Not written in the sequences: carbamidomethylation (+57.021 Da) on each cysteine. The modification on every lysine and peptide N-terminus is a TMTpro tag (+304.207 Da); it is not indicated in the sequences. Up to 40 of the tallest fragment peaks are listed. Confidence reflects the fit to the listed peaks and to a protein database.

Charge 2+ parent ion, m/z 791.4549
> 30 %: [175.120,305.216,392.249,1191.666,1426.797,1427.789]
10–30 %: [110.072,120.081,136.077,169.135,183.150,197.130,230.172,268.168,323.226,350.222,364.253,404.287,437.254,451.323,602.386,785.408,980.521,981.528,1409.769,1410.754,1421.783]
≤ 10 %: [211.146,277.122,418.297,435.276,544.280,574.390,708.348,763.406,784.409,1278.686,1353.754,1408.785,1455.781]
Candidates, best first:
* SPLPVAFEYVR: 99%
Formula: C69[13C]7H117N15[15N]2O19
Mass error: +4.1 ppm
Measured neutral mass: 1580.895 Da
Stretches of unproven order: P2-L3, P4-V5, A6-E8, Y9-V10
Marked peaks:
175.120: y1
437.254: y3
784.409: y6
980.521: y8
392.249: b1
602.386: b3
364.253: a1
574.390: a3
268.168: int(PVA)
544.280: int(PVAFE)
120.081: imm(F)
136.077: imm(Y)
305.216: whole tag

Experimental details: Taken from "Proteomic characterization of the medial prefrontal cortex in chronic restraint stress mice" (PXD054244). organism=Mus musculus. Medial prefrontal cortex lysed in SDS buffer with protease inhibitors, reduced with DTT, alkylated with iodoacetamide, acetone precipitated, digested, TMT labelled; LC-MS/MS on Orbitrap Fusion Lumos. Conditions of this sample: material: medial prefrontal cortex. The peptides result from digestion with trypsin. Instrument = Orbitrap Fusion Lumos.